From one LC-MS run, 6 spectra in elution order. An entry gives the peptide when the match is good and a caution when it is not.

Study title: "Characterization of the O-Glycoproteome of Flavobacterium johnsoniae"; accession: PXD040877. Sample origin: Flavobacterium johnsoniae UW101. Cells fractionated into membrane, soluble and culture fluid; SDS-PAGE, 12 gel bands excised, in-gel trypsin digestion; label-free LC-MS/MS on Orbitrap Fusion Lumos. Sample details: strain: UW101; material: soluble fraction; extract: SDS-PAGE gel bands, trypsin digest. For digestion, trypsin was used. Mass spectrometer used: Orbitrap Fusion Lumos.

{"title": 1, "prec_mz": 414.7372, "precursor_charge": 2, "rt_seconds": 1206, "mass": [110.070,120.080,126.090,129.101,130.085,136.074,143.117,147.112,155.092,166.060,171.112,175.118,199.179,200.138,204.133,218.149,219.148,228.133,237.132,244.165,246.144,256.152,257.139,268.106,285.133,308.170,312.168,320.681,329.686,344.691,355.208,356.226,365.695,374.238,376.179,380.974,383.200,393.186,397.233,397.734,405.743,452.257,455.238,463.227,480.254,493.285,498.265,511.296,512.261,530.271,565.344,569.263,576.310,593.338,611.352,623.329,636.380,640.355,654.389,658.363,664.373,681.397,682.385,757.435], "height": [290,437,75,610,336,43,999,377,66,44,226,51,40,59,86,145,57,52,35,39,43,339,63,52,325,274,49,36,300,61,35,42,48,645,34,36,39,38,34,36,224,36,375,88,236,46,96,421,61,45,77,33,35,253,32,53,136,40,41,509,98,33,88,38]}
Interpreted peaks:
147.112 → y1
204.133 → y2
374.238 → y3
511.296 → y4
256.152 → y4++
658.363 → y5
329.686 → y5++
757.435 → y6
171.112 → b2
455.238 → b4
129.101 → y1-H2O
130.085 → y1-NH3
356.226 → y3-H2O
493.285 → y4-H2O
143.117 → a2
200.138 → internal K[Acetyl]G-CO
228.133 → internal K[Acetyl]G
257.139 → internal FH-CO
285.133 → internal FH
308.170 → internal HK[Acetyl]
512.261 → internal FHK[Acetyl]G
110.070 → Imm-H
120.080 → Imm-F
126.090 → Imm-K(ac)-NH3
ID: AVFHK[Acetyl]GK, 80% or anything else, 20%
Precursor neutral mass: 827.460 Da

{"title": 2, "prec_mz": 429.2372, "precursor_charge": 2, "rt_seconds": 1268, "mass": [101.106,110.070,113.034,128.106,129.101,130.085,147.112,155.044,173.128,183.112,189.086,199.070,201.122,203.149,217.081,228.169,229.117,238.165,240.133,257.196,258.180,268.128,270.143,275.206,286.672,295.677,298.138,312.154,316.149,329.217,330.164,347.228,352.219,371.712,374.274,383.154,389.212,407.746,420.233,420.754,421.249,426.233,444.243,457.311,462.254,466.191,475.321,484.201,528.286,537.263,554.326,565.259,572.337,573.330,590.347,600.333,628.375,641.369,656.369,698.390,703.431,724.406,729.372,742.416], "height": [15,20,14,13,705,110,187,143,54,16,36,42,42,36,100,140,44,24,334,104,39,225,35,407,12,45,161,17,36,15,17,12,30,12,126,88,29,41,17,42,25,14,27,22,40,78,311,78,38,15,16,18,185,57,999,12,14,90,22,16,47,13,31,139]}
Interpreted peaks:
147.112 → y1
275.206 → y2
374.274 → y3
475.321 → y4
238.165 → y4++
590.347 → y5
295.677 → y5++
703.431 → y6
352.219 → y6++
155.044 → b2
268.128 → b3
383.154 → b4
484.201 → b5
129.101 → y1-H2O
130.085 → y1-NH3
257.196 → y2-H2O
258.180 → y2-NH3
457.311 → y4-H2O
572.337 → y5-H2O
286.672 → y5-H2O++
466.191 → b5-H2O
565.259 → b6-H2O
240.133 → a3
420.233 → parent-H2O++
173.128 → internal TV-CO
183.112 → internal TV-H2O
189.086 → internal DT-CO
199.070 → internal DT-H2O
201.122 → internal TV
217.081 → internal DT
228.169 → internal VK
229.117 → internal ID
298.138 → internal DTV-H2O
312.154 → internal IDT-H2O
316.149 → internal DTV
329.217 → internal TVK
330.164 → internal IDT
444.243 → internal DTVK
101.106 → Imm-K
ID: GD[Dehydrated]IDTVKK, 90%
Calculated monoisotopic mass: 856.4654 Da
Explained intensity: 87%
Precursor neutral mass: 856.460 Da

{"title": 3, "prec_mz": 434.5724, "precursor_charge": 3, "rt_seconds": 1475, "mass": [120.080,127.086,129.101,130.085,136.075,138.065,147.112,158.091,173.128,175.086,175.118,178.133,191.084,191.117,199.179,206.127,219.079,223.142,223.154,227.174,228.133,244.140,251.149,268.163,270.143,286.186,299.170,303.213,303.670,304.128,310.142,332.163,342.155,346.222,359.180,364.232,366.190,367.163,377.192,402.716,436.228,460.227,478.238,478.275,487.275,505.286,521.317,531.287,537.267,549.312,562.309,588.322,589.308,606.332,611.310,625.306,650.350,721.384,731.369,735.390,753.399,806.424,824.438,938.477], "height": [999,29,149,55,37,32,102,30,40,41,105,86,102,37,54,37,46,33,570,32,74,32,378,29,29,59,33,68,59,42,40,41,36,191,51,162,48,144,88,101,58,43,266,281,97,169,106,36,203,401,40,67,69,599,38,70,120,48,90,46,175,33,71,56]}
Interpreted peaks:
147.112 → y1
303.213 → y2
505.286 → y3
606.332 → y4
303.670 → y4++
753.399 → y5
824.438 → y6
938.477 → y7
251.149 → b2
364.232 → b3
478.275 → b4
549.312 → b5
129.101 → y1-H2O
130.085 → y1-NH3
286.186 → y2-NH3
487.275 → y3-H2O
588.322 → y4-H2O
589.308 → y4-NH3
735.390 → y5-H2O
806.424 → y6-H2O
346.222 → b3-H2O
223.154 → a2
521.317 → a5
199.179 → internal IL-CO
227.174 → internal IL
228.133 → internal LN
299.170 → internal LNA
304.128 → internal TW[Oxidation]
359.180 → internal W[Oxidation]R
460.227 → internal TW[Oxidation]R
120.080 → Imm-F
ID: HILNAFTW[Oxidation]RK, 90%
Calculated monoisotopic mass: 1300.7040 Da
Explained intensity: 71%
Precursor neutral mass: 1300.695 Da

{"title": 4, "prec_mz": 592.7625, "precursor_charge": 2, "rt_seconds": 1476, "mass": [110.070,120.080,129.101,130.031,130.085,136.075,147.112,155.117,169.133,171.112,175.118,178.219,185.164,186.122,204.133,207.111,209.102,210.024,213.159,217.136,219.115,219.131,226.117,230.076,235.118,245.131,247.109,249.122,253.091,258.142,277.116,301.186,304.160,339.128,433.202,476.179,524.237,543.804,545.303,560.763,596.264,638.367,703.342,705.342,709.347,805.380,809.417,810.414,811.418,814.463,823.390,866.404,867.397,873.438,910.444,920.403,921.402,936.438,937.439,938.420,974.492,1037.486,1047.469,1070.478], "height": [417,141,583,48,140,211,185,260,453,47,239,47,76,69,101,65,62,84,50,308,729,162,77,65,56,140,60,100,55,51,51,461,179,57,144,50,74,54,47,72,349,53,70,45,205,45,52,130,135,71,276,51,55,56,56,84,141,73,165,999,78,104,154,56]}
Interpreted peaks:
175.118 → y1
304.160 → y2
433.202 → y3
596.264 → y4
709.347 → y5
823.390 → y6
938.420 → y7
1037.486 → y8
247.109 → b2
476.179 → b4
805.380 → y6-H2O
920.403 → y7-H2O
219.115 → a2
560.763 → parent-CH4SO++
136.075 → Imm-Y
ID: M[Oxidation]VN[Deamidated]NIYEER, 98%
Calculated monoisotopic mass: 1183.5179 Da
Explained intensity: 38%
Precursor neutral mass: 1183.510 Da

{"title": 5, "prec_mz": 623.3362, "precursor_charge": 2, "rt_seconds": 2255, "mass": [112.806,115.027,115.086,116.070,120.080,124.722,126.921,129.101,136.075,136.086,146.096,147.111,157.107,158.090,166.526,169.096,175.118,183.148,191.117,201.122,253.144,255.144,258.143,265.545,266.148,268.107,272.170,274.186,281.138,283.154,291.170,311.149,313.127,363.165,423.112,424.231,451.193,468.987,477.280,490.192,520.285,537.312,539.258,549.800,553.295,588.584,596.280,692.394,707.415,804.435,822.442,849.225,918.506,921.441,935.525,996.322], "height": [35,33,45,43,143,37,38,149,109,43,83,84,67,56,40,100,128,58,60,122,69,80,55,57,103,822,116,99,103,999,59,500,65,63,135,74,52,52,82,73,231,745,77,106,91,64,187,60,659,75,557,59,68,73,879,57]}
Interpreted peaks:
175.118 → y1
272.170 → y2
537.312 → y5
707.415 → y7
822.442 → y8
935.525 → y9
311.149 → b2
424.231 → b3
539.258 → b4
596.280 → b5
157.107 → y1-H2O
158.090 → y1-NH3
255.144 → y2-NH3
520.285 → y5-NH3
804.435 → y8-H2O
918.506 → y9-NH3
146.096 → a1
283.154 → a2
169.096 → internal PA
266.148 → internal PPA
120.080 → Imm-F
ID: [Delta:H(2)C(2)]-FHLDGIPPAPR, 80% or anything else, 20%
Precursor neutral mass: 1244.658 Da

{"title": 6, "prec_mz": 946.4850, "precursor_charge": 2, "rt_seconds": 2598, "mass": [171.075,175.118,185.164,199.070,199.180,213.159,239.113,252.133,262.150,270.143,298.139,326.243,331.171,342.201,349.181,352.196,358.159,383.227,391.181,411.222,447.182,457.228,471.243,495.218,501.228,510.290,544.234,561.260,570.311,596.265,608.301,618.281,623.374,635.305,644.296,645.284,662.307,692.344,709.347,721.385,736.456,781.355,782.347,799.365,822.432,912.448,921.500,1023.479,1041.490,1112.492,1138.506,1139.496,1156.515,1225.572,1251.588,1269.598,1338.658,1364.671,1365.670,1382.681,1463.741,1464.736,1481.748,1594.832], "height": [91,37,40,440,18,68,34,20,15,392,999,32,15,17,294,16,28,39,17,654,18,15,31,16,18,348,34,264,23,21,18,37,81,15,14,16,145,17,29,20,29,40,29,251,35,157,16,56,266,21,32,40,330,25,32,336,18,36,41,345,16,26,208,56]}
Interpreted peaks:
175.118 → y1
262.150 → y2
349.181 → y3
561.260 → y5
662.307 → y6
799.365 → y7
912.448 → y8
1041.490 → y9
1156.515 → y10
1269.598 → y11
635.305 → y11++
1382.681 → y12
1481.748 → y13
1594.832 → y14
199.070 → b2
298.139 → b3
411.222 → b4
510.290 → b5
623.374 → b6
736.456 → b7
331.171 → y3-H2O
447.182 → y4-NH3
544.234 → y5-NH3
644.296 → y6-H2O
645.284 → y6-NH3
781.355 → y7-H2O
1023.479 → y9-H2O
1138.506 → y10-H2O
1139.496 → y10-NH3
1251.588 → y11-H2O
1364.671 → y12-H2O
1463.741 → y13-H2O
1464.736 → y13-NH3
171.075 → a2
270.143 → a3
383.227 → a4
185.164 → internal VI-CO
213.159 → internal VI
239.113 → internal HT
326.243 → internal IVL
342.201 → internal LID
352.196 → internal IHT
358.159 → internal IDE
471.243 → internal LIDE
495.218 → internal DEIH
1365.670 → y12-H2O M+1
ID: [Delta:H(2)C(2)]-DGVIVLIDEIHTPDSSR, 90%
Calculated monoisotopic mass: 1890.9687 Da
Explained intensity: 94%
Precursor neutral mass: 1890.955 Da